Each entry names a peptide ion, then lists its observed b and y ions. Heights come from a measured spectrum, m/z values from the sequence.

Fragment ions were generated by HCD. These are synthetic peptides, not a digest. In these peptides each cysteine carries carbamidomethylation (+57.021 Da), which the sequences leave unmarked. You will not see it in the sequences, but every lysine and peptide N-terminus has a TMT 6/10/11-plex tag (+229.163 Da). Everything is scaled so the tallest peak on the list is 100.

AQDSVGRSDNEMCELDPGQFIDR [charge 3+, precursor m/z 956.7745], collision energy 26
175.1190;9% <y1+>
301.2073;2% <b1+>
472.2616;1% <b7++>
544.2928;9% <b3+>
573.2911;13% <b9++>
630.3125;1% <b10++>
694.8338;4% <b11++>
760.3541;2% <b12++>
832.4312;68% <y7+>
840.3694;1% <b13++>
904.8907;4% <b14++>
961.4327;3% <b15++>
1018.9462;100% <b16++>
1060.5422;1% <y9+>
1160.0126;1% <b19++>
1163.0154;5% <y20++>
1347.6023;4% <b22++>

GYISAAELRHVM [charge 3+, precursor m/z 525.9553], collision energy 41
150.0583;14% <y1+>
249.1267;8% <y2+>
287.1917;20% <b1+>
328.1891;3% <y5++>
386.1856;9% <y3+>
428.2289;4% <y7++>
450.2550;100% <b2+>
542.2867;7% <y4+>
563.3391;50% <b3+>
595.8402;68% <b9++>
650.3711;69% <b4+>
655.3708;26% <y5+>
664.3696;18% <b10++>
721.4082;22% <b5+>
784.4134;20% <y6+>
792.4453;8% <b6+>
855.4506;21% <y7+>
921.4879;13% <b7+>
926.4877;9% <y8+>
1013.5197;8% <y9+>
1034.5720;5% <b8+>

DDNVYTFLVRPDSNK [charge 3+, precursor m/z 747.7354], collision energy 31
345.1971;25% <b1+>
376.2757;12% <y1+>
460.2241;50% <b2+>
574.2670;12% <b3+>
577.3507;88% <y3+>
673.3354;25% <b4+>
726.8879;50% <b10++>
784.9354;25% <y11++>
789.4304;62% <y5+>
832.9277;100% <b12++>
891.4910;38% <y13++>
949.0045;12% <y14++>

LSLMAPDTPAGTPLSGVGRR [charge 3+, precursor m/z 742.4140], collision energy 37
175.1190;25% <y1+>
272.6693;2% <y5++>
316.1854;4% <y6++>
331.2201;2% <y2+>
343.2543;18% <b1+>
388.2415;3% <y3+>
421.2538;29% <y8++>
430.2863;17% <b2+>
471.7776;5% <y9++>
487.3099;1% <y4+>
500.2883;7% <y10++>
535.8069;2% <y11++>
543.3704;32% <b3+>
584.3333;34% <y12++>
631.3634;5% <y6+>
634.8571;100% <y13++>
674.4108;57% <b4+>
692.3706;3% <y14++>
740.8970;10% <y15++>
744.4475;6% <y7+>
745.4479;82% <b5+>
776.4155;5% <y16++>
841.5002;22% <y8+>
841.9358;5% <y17++>
842.5007;7% <b6+>
898.4778;2% <y18++>
941.9938;9% <y19++>
957.5276;42% <b7+>
999.5694;5% <y10+>
1026.0615;4% <b19++>
1058.5753;16% <b8+>
1070.6066;3% <y11+>
1167.6593;6% <y12+>
1268.7069;2% <y13+>

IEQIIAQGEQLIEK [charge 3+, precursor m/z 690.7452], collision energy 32
309.7048;2% <y3++>
343.2543;2% <b1+>
376.2757;38% <y1+>
430.2762;2% <y5++>
472.2969;3% <b2+>
505.3183;100% <y2+>
587.3375;1% <y8++>
600.3555;19% <b3+>
618.4024;87% <y3+>
679.3981;1% <y10++>
713.4395;59% <b4+>
731.4865;36% <y4+>
826.5236;62% <b5+>
859.5450;16% <y5+>
897.5607;43% <b6+>
988.5876;4% <y6+>
1025.6193;24% <b7+>
1045.6091;11% <y7+>
1082.6407;7% <b8+>
1173.6677;3% <y8+>
1211.6833;15% <b9+>
1244.7048;2% <y9+>
1339.7419;6% <b10+>
1452.8259;2% <b11+>